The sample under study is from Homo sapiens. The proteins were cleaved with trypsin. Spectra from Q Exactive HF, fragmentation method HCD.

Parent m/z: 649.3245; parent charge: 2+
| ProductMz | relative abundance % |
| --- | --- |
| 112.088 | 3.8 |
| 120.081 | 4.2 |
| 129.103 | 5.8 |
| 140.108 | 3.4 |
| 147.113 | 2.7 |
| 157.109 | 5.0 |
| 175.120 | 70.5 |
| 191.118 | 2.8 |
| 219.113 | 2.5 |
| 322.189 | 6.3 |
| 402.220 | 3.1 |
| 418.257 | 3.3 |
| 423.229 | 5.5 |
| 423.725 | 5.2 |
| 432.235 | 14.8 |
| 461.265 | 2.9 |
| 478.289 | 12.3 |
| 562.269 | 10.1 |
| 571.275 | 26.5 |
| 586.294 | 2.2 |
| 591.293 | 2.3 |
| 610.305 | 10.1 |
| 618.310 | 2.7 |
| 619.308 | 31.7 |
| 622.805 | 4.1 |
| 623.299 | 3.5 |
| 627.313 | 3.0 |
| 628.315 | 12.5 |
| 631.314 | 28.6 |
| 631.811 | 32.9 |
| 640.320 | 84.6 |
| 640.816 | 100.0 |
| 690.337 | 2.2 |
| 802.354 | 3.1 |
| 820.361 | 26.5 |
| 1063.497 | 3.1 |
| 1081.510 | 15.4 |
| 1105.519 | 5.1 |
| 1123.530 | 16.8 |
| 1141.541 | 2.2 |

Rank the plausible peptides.
FATDRNDFRR (confidence 0.99)

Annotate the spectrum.
y(1)+ +R: 175.120
y(3)+ +FR: 478.289
y(6)++ +RND: 432.235
b(2)+ +FA: 219.113
b(5)+ +TDR: 591.293
b(7)+ +ND: 820.361
b(9)+ +FR: 1123.530
b(9)++: 562.269
y(1)-H2O+: 157.109
y(3)-NH3+: 461.265
y(5)-NH3+: 690.337
y(6)-H2O++: 423.229
y(6)-NH3++: 423.725
b(7)-H2O+: 802.354
b(9)-H2O+: 1105.519
a(2)+: 191.118
prec-H2O++: 640.320
prec-NH3++: 640.816
imm R-NH3: 112.088
imm F: 120.081

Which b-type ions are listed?
b2, b5, b7 and b9.